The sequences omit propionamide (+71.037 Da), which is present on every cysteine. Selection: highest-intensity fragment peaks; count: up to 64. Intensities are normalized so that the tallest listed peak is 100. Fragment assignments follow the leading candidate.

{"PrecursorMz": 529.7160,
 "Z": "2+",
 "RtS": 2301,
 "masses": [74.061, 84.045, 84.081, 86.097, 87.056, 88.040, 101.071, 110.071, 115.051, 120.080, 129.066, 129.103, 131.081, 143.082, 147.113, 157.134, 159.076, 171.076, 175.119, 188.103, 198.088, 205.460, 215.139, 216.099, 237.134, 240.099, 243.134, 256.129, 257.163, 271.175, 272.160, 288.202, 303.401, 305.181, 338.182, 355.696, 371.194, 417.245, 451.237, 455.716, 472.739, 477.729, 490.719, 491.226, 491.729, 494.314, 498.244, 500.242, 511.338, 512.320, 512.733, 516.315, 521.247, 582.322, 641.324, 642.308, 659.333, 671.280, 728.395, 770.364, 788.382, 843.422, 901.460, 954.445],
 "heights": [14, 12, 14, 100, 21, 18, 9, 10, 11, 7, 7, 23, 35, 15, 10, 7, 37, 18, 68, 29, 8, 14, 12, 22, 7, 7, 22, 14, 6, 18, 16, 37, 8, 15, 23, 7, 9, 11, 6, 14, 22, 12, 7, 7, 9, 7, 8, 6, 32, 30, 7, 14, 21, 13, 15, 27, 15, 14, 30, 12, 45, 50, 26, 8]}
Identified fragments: 175.119 -> y1+ +R; 338.182 -> y2+ +Y; 671.280 -> y5+ +SMD; 115.051 -> b2+ +GG; 87.056 -> a2+; 74.061 -> immonium T; 88.040 -> immonium D
What it could be:
#1 GGDGTSMDYR: 90%
PTMs: none; Intensity explained: 14%; Backbone bonds with an ion: 4 of 9; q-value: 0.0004; Protein: RNA-binding protein 6 (RBM6, P78332); Precursor neutral mass: 1057.417 Da

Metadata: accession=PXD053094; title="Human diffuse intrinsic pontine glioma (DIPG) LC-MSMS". The sample comes from Homo sapiens. Conditions of this sample: material: anti-Flag immunoprecipitate from whole-cell lysate; extract: Flag affinity pull-down, SDS-PAGE gel bands. Enzymatic digestion was performed using trypsin. The spectra come from Q Exactive HF, and fragmentation was by HCD.